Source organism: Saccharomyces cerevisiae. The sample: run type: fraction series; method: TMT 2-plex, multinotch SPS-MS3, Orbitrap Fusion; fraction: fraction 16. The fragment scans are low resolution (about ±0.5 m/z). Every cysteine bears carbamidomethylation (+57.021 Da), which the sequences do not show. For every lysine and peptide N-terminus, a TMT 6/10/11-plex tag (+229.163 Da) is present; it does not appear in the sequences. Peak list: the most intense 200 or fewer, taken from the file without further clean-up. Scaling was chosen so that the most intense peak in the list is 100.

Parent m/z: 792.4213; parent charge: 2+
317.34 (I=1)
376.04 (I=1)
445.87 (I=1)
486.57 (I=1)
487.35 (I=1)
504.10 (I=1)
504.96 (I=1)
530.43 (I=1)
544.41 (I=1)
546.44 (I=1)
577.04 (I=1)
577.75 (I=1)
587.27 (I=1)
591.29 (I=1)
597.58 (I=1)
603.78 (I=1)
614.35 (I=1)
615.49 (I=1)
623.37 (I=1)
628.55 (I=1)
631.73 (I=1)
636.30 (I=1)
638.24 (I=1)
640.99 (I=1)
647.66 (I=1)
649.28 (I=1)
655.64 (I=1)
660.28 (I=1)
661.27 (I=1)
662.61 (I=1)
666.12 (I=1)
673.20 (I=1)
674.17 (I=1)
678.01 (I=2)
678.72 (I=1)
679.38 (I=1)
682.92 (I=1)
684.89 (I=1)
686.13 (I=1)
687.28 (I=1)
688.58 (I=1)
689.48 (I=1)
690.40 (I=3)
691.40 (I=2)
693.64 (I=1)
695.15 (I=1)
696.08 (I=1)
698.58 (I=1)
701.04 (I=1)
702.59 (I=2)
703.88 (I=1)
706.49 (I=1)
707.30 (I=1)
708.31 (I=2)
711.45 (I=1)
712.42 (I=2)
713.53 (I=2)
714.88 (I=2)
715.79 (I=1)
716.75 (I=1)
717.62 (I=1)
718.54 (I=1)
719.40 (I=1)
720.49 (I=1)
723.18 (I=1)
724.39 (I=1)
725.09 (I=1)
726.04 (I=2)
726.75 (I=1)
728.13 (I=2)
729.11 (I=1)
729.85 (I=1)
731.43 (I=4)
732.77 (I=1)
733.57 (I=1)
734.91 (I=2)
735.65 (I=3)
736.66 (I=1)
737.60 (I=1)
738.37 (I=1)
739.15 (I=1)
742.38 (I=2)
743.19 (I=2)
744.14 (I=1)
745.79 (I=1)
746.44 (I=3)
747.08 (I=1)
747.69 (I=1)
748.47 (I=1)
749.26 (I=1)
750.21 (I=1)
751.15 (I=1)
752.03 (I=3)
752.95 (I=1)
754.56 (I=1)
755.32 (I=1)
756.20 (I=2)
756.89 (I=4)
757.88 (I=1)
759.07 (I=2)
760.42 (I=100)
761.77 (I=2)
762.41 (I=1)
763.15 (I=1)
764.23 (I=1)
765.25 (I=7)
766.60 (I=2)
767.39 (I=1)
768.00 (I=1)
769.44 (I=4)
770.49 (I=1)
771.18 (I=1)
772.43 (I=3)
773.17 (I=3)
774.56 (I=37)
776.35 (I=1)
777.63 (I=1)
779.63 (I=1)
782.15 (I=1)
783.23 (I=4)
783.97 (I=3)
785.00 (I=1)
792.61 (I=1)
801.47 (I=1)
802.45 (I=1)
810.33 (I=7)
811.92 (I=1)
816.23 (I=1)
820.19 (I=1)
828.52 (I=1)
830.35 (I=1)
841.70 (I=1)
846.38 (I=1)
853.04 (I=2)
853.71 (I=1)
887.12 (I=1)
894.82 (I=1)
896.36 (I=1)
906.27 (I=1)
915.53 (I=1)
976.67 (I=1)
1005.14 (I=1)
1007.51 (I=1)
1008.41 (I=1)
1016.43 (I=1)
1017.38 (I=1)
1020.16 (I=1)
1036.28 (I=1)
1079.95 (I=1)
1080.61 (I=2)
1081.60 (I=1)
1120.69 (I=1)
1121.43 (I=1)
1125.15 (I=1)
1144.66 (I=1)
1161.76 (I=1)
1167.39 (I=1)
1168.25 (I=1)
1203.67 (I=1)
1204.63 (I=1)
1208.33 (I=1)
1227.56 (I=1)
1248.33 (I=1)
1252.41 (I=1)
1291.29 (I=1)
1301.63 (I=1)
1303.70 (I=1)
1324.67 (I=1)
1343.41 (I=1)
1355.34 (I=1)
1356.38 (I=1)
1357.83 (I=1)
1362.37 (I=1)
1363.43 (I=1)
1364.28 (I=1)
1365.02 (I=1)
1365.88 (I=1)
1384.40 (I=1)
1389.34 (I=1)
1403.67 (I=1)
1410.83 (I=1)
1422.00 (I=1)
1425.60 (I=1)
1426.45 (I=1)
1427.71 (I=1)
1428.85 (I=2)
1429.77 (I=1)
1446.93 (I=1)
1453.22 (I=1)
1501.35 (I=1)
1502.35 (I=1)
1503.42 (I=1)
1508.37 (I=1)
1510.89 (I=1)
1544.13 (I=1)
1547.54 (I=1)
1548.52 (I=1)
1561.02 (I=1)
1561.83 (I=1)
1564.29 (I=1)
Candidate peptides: no reliable match
Neutral mass: 1582.828 Da